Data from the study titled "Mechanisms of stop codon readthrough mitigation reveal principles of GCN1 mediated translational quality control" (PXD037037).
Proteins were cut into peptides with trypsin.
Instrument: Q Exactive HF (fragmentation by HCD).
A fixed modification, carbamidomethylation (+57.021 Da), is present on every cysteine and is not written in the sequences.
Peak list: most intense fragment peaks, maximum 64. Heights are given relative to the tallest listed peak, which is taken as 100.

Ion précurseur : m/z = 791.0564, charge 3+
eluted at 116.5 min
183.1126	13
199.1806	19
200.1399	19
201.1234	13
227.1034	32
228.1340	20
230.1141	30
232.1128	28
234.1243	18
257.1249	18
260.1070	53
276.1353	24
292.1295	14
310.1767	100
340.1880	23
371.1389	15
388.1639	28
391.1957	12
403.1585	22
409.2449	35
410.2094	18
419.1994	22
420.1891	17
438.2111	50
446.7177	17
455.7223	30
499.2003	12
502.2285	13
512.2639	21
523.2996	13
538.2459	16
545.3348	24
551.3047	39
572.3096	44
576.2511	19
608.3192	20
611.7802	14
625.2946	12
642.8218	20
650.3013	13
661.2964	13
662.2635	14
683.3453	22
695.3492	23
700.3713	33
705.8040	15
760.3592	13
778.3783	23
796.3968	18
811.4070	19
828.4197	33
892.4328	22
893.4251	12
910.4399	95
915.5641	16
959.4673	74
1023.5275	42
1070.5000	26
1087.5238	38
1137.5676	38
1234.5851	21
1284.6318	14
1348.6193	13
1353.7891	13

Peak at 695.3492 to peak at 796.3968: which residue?
Observed difference: 101.0476. Matching residue: threonine (T). Residue mass: 101.0477.

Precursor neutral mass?
Neutral mass = 3 × (m/z − 1.00728) = 2370.147 Da.

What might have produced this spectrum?
TQAHLGSTNLNFQMQQYVYK (almost certain)

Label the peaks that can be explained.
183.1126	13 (?)
199.1806	19 (?)
200.1399	19 (internal NL-CO)
201.1234	13 (?)
227.1034	32 (?)
228.1340	20 (internal NL)
230.1141	30 (b2)
232.1128	28 (internal QM-CO)
234.1243	18 (?)
257.1249	18 (internal QQ)
260.1070	53 (internal QM)
276.1353	24 (internal FQ)
292.1295	14 (internal QY)
310.1767	100 (y2)
340.1880	23 (?)
371.1389	15 (?)
388.1639	28 (internal QMQ)
391.1957	12 (internal QYV)
403.1585	22 (?)
409.2449	35 (y3)
410.2094	18 (?)
419.1994	22 (?)
420.1891	17 (internal QQY)
438.2111	50 (b4)
446.7177	17 (b9-H2O^2+)
455.7223	30 (b9^2+)
499.2003	12 (?)
502.2285	13 (?)
512.2639	21 (b10^2+)
523.2996	13 (?)
538.2459	16 (?)
545.3348	24 (?)
551.3047	39 (?)
572.3096	44 (y4)
576.2511	19 (?)
608.3192	20 (b6)
611.7802	14 (?)
625.2946	12 (?)
642.8218	20 (b12^2+)
650.3013	13 (?)
661.2964	13 (?)
662.2635	14 (?)
683.3453	22 (y5-NH3)
695.3492	23 (b7)
700.3713	33 (y5)
705.8040	15 (?)
760.3592	13 (?)
778.3783	23 (b8-H2O)
796.3968	18 (b8)
811.4070	19 (y6-NH3)
828.4197	33 (y6)
892.4328	22 (b9-H2O)
893.4251	12 (?)
910.4399	95 (b9)
915.5641	16 (?)
959.4673	74 (y7)
1023.5275	42 (b10)
1070.5000	26 (y8-NH3)
1087.5238	38 (y8)
1137.5676	38 (b11)
1234.5851	21 (y9)
1284.6318	14 (b12)
1348.6193	13 (?)
1353.7891	13 (?)